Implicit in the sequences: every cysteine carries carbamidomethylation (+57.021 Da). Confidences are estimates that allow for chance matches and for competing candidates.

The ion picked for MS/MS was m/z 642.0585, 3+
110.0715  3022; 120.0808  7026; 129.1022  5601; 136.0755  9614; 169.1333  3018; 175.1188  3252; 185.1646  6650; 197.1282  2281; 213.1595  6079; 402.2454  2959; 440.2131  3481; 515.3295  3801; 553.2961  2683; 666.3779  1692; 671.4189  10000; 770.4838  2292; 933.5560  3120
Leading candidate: VLLPVENILYVGVLLNR
How sure: fairly high
Runners-up: none
Modifications: none | Formula: C91H154N22O23 | Monoisotopic mass: 1923.1557 Da | Bond coverage: 7 of 16 | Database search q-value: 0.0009 | Precursor neutral mass: 1923.154 Da
Explained peaks:
136.0755 → Y immonium
169.1333 → PV-CO internal
175.1188 → y1
185.1646 → a2
197.1282 → PV internal
213.1595 → b2
402.2454 → y3
440.2131 → PVEN internal
515.3295 → y4
553.2961 → PVENI internal
666.3779 → PVENIL internal
671.4189 → y6
770.4838 → y7
933.5560 → y8

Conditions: Material from Rattus norvegicus was analysed. Sample details: method: nanoLC-MS/MS, data-dependent acquisition, label-free. enzyme=trypsin.